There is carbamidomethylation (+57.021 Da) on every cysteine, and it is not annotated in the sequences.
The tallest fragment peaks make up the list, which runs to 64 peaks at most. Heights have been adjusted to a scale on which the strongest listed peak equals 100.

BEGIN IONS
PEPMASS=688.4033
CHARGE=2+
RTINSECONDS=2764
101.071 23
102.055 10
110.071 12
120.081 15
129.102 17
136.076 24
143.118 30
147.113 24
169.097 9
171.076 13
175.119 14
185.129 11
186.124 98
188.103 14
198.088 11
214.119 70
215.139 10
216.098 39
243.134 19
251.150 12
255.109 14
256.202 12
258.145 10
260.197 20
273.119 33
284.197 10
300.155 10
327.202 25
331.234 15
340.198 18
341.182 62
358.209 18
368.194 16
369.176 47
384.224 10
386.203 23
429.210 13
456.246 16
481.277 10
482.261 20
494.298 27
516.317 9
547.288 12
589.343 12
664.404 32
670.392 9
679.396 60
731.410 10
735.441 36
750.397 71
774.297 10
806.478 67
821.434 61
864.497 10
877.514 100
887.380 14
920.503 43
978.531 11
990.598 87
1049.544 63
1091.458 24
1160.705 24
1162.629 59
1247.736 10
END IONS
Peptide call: QSGILAAAGIYALK
Posterior probability: 99%
Modifications: none | Formula: C63H106N16O18 | Bonds covered: 12 of 13
Fragment annotation:
101.07,a1
129.10,y1-18
136.08,imm(Y)
147.11,y1
185.13,int. LA
188.10,a2
198.09,b2-18
214.12,int. AAA
216.10,b2
255.11,b3-18
258.15,int. SGI
260.20,y2
273.12,b3
284.20,int. GIL
327.20,int. LAAA
331.23,y3
358.21,a4
368.19,b4-18
369.18,b4-17
386.20,b4
481.28,b5-18
482.26,b5-17
494.30,y4
664.40,y6
679.40,precursor-18^2
735.44,y7
806.48,y8
864.50,b10-18
877.51,y9
990.60,y10
1160.71,y12
1247.74,y13

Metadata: Cleaved with trypsin. Acquisition: HCD on Orbitrap Exploris 480.